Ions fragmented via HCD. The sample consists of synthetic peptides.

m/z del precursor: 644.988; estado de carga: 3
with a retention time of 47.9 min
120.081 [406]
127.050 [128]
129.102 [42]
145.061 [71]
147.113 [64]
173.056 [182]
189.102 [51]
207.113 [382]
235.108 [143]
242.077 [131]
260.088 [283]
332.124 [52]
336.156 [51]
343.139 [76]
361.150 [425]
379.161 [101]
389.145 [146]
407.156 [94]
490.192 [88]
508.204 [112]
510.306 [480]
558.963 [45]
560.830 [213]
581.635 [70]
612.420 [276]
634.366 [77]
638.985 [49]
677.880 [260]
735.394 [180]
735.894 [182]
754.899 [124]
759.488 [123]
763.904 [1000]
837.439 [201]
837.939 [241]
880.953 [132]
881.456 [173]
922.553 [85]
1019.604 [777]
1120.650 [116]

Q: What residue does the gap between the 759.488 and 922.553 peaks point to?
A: That is a gap of 163.065, so it matches tyrosine (Y) (residue mass 163.063).

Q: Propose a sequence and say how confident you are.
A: {"GDSFGDSFTPYFPRVLK": "confident"}

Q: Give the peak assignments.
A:
147.11 → y1+ +K
612.42 → y5+
759.49 → y6+ +F
922.55 → y7+ +Y
1019.60 → y8+ +P
510.31 → y8++
1120.65 → y9+ +T
560.83 → y9++
634.37 → y10++ +F
677.88 → y11++ +S
735.39 → y12++ +D
763.90 → y13++ +G
837.44 → y14++ +F
880.95 → y15++ +S
173.06 → b2+ +GD
260.09 → b3+ +S
407.16 → b4+ +F
129.10 → y1-H2O+
754.90 → y13-H2O++
242.08 → b3-H2O+
389.15 → b4-H2O+
145.06 → a2+
379.16 → a4+
638.99 → precursor-H2O+++
207.11 → int. SF-CO
235.11 → int. SF
336.16 → int. SFT
120.08 → immonium F
735.89 → y12++ 13C
837.94 → y14++ 13C
881.46 → y15++ 13C

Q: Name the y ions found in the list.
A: y1, y5, y6, y7, y8, y9, y10, y11, y12, y13, y14 and y15.

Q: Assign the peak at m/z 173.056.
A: The annotation at m/z 173.056 is b2+, which stands for the first 2 residues (GD), charge 1+.

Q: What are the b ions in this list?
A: b2, b3 and b4.

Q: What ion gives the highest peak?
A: What appears at m/z 763.904 is y13++, namely the last 13 residues (GDSFTPYFPRVLK), charge 2+.